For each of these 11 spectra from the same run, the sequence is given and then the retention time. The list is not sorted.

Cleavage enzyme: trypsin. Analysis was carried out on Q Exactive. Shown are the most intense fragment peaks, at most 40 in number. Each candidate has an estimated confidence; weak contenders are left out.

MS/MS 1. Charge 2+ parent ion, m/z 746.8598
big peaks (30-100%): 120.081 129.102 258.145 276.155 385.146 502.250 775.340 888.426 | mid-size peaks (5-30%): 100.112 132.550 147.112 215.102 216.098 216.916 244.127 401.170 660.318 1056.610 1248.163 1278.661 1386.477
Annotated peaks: 147.112 = y1 | 276.155 = y2 | 502.250 = y4 | 660.318 = y6 | 775.340 = y7 | 888.426 = y8 | 215.102 = b2 | 129.102 = y1-H2O | 258.145 = y2-H2O | 244.127 = internal DK | 120.081 = Imm-F
Putative peptide: VDFDKIDSAPEEK (almost certain, 99%)
Elution time: 36.6 minutes

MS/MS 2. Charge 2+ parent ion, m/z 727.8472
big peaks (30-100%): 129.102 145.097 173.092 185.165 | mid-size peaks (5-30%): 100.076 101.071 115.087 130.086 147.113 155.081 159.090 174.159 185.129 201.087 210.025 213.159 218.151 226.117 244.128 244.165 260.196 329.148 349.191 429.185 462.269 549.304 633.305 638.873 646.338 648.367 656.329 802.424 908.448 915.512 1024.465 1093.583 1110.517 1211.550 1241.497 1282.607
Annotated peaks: 147.113 = y1 | 218.151 = y2 | 349.191 = y3 | 462.269 = y4 | 549.304 = y5 | 648.367 = y6 | 908.448 = y8 | 1110.517 = y10 | 1211.550 = y11 | 1282.607 = y12 | 173.092 = b2 | 244.128 = b3 | 129.102 = y1-H2O | 130.086 = y1-NH3 | 155.081 = b2-H2O | 226.117 = b3-H2O | 145.097 = a2
Putative peptide: TAATSDEMVSLMAK (almost certain, 99%)
Elution time: 50.4 minutes

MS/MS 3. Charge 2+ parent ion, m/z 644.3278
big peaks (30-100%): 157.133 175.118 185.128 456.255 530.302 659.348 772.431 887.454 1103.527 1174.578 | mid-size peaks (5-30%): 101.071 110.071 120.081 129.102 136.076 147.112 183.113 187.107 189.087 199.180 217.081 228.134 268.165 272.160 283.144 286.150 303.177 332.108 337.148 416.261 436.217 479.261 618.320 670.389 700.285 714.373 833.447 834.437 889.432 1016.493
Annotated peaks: 175.118 = y1 | 303.177 = y2 | 416.261 = y3 | 530.302 = y4 | 659.348 = y5 | 772.431 = y6 | 887.454 = y7 | 1016.493 = y8 | 1103.527 = y9 | 1174.578 = y10 | 185.128 = b2 | 272.160 = b3 | 286.150 = y2-NH3 | 157.133 = a2 | 189.087 = internal SE-CO | 217.081 = internal SE | 228.134 = internal NL | 332.108 = internal SED | 101.071 = Imm-Q
Putative peptide: IASEDLENLQR (almost certain, 99%)
Elution time: 38.1 minutes

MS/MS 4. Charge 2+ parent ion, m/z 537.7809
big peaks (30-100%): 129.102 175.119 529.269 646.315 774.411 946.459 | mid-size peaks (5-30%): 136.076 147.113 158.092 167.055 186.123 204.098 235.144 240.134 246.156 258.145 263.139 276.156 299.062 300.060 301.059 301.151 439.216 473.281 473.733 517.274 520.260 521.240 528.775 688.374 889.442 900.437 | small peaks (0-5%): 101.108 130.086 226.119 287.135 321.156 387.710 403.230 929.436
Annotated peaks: 175.119 = y1 | 403.230 = y3 | 517.274 = y4 | 646.315 = y5 | 774.411 = y6 | 387.710 = y6 2+ | 889.442 = y7 | 946.459 = y8 | 473.733 = y8 2+ | 186.123 = b2 | 301.151 = b3 | 900.437 = b8 | 158.092 = y1-NH3 | 929.436 = y8-NH3 | 101.108 = a1 | 528.775 = precursor-H2O 2+ | 529.269 = precursor-NH3 2+ | 240.134 = internal KE-H2O | 258.145 = internal KE
Putative peptide: KGDKENLDR (almost certain, 99%)
Elution time: 8.3 minutes

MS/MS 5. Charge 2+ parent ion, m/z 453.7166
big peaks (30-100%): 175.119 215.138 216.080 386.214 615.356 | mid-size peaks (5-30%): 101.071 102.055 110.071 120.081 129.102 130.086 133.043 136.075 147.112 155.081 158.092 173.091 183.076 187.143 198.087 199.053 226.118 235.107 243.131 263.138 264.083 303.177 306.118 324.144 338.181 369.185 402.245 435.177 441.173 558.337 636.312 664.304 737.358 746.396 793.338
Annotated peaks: 175.119 = y1 | 303.177 = y3 | 402.245 = y4 | 558.337 = y6 | 615.356 = y7 | 746.396 = y8 | 158.092 = y1-NH3 | 133.043 = a1 | 264.083 = a2
Putative peptide: C[Carbamidomethyl]MGGVVAGR (almost certain, 99%)
Elution time: 22.6 minutes

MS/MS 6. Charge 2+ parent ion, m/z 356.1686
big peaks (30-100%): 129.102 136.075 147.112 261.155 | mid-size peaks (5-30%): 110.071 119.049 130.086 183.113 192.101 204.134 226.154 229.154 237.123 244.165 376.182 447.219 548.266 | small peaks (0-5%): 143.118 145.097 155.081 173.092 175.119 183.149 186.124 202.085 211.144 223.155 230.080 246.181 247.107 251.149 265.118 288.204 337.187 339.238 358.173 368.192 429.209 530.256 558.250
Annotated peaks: 147.112 = y1 | 204.134 = y2 | 261.155 = y3 | 376.182 = y4 | 447.219 = y5 | 548.266 = y6 | 265.118 = b2 | 129.102 = y1-H2O | 130.086 = y1-NH3 | 186.124 = y2-H2O | 358.173 = y4-H2O | 429.209 = y5-H2O | 530.256 = y6-H2O | 247.107 = b2-H2O | 237.123 = a2 | 145.097 = internal TA-CO | 155.081 = internal TA-H2O | 173.092 = internal TA | 136.075 = Imm-Y
Putative peptide: YTADGGK (almost certain, 99%)
Elution time: 8.9 minutes

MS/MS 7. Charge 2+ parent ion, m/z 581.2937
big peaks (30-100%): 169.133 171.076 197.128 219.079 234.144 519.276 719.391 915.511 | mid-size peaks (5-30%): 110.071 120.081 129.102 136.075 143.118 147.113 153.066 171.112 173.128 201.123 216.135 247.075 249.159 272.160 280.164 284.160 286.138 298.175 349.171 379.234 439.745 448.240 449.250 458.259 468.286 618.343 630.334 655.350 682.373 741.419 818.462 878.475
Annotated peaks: 147.113 = y1 | 234.144 = y2 | 349.171 = y3 | 448.240 = y4 | 519.276 = y5 | 618.343 = y6 | 719.391 = y7 | 818.462 = y8 | 915.511 = y9 | 458.259 = y9 2+ | 247.075 = b2 | 129.102 = y1-H2O | 216.135 = y2-H2O | 449.250 = y9-H2O 2+ | 219.079 = a2 | 143.118 = internal VA-CO | 169.133 = internal PV-CO | 171.112 = internal VA | 173.128 = internal VT-CO | 197.128 = internal PV | 201.123 = internal VT | 272.160 = internal TVA | 280.164 = internal PVT-H2O | 286.138 = internal AVD | 298.175 = internal PVT
Putative peptide: DMPVTVAVDSK (almost certain, 99%)
Elution time: 39.8 minutes

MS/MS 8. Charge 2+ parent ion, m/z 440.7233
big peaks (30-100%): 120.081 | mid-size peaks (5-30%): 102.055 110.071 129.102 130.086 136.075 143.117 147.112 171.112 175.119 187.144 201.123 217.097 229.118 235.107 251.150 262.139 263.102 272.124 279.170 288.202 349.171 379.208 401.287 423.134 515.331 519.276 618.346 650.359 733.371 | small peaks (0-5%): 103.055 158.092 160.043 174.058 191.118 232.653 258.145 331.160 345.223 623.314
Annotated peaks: 147.112 = y1 | 262.139 = y2 | 349.171 = y3 | 519.276 = y5 | 618.346 = y6 | 733.371 = y7 | 263.102 = b2 | 129.102 = y1-H2O | 130.086 = y1-NH3 | 331.160 = y3-H2O | 235.107 = a2 | 143.117 = internal GL-CO | 171.112 = internal GL | 201.123 = internal LS | 258.145 = internal GLS | 272.124 = internal DVG | 120.081 = Imm-F
Putative peptide: FDVGLSDK (almost certain, 99%)
Elution time: 39.4 minutes

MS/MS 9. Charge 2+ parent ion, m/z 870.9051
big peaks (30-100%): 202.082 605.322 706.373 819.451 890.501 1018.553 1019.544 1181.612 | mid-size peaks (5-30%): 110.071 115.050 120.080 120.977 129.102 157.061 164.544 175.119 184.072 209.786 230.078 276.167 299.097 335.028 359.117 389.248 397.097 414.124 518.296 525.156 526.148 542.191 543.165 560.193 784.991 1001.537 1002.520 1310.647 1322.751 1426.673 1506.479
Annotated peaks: 175.119 = y1 | 276.167 = y2 | 389.248 = y3 | 518.296 = y4 | 605.322 = y5 | 706.373 = y6 | 819.451 = y7 | 890.501 = y8 | 1018.553 = y9 | 1181.612 = y10 | 1310.647 = y11 | 202.082 = b2 | 560.193 = b5 | 1001.537 = y9-NH3 | 184.072 = b2-H2O | 299.097 = b3-NH3 | 414.124 = b4-NH3 | 542.191 = b5-H2O | 543.165 = b5-NH3 | 230.078 = internal ND | 359.117 = internal NDE
Putative peptide: SNNDEYQALTSELTR (almost certain, 99%)
Elution time: 51.3 minutes

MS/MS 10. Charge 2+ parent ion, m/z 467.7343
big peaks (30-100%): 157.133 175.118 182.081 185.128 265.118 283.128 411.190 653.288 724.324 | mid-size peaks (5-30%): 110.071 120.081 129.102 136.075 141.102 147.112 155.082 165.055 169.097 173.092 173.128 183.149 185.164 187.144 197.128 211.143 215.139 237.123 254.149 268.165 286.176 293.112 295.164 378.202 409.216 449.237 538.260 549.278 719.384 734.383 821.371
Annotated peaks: 175.118 = y1 | 409.216 = y3 | 538.260 = y4 | 653.288 = y5 | 724.324 = y6 | 821.371 = y7 | 411.190 = y7 2+ | 211.143 = b2 | 183.149 = a2 | 120.081 = Imm-F
Putative peptide: LPADEFSR (almost certain, 99%)
Elution time: 32.3 minutes

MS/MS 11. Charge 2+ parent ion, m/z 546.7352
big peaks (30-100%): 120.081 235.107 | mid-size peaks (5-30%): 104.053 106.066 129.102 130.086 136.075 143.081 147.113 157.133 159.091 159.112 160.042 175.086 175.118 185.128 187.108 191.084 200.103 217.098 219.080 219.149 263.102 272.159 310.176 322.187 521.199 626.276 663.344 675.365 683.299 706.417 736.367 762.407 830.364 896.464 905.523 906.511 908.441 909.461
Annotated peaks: 147.113 = y1 | 310.176 = y2 | 626.276 = y5 | 683.299 = y6 | 830.364 = y7 | 263.102 = b2 | 129.102 = y1-H2O | 130.086 = y1-NH3 | 235.107 = a2 | 120.081 = Imm-F | 136.075 = Imm-Y
Putative peptide: DFFGSNDYK (almost certain, 99%)
Elution time: 46.7 minutes